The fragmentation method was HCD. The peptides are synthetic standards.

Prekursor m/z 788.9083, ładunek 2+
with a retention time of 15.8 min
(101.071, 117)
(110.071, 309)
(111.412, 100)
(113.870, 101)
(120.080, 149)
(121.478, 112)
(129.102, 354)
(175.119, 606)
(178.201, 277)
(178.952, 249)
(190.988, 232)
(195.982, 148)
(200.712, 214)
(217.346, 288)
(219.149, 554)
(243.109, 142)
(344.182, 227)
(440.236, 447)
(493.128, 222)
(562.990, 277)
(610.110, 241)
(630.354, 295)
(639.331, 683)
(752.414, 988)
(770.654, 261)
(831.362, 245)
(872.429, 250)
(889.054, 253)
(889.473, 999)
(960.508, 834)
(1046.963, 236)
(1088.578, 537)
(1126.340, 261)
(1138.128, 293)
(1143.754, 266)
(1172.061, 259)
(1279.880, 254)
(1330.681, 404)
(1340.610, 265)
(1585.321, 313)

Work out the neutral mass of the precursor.
1575.802 Da, which is the difference m/z − 1.00728 multiplied by 2.

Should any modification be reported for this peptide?
No.

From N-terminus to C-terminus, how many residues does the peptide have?
Its length is 13 residues.

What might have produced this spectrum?
VFNQQAHLAQHQR - very high, 99%

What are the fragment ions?
101.071 (Imm-Q) | 110.071 (Imm-H) | 120.080 (Imm-F) | 175.119 (y1) | 219.149 (a2) | 243.109 (NQ internal) | 440.236 (y3) | 639.331 (y5) | 752.414 (y6) | 889.473 (y7) | 960.508 (y8) | 1088.578 (y9) | 1330.681 (y11)

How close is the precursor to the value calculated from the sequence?
The computed m/z is 788.9082; the error is therefore +0.1 ppm.

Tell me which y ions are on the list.
y1, y3, y5, y6, y7, y8, y9 and y11.

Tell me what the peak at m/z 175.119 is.
Identity of m/z 175.119: y1 - the last residue (R), charge 1+.

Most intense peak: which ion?
m/z 889.473 is due to y7, that is, the last 7 residues (HLAQHQR), charge 1+.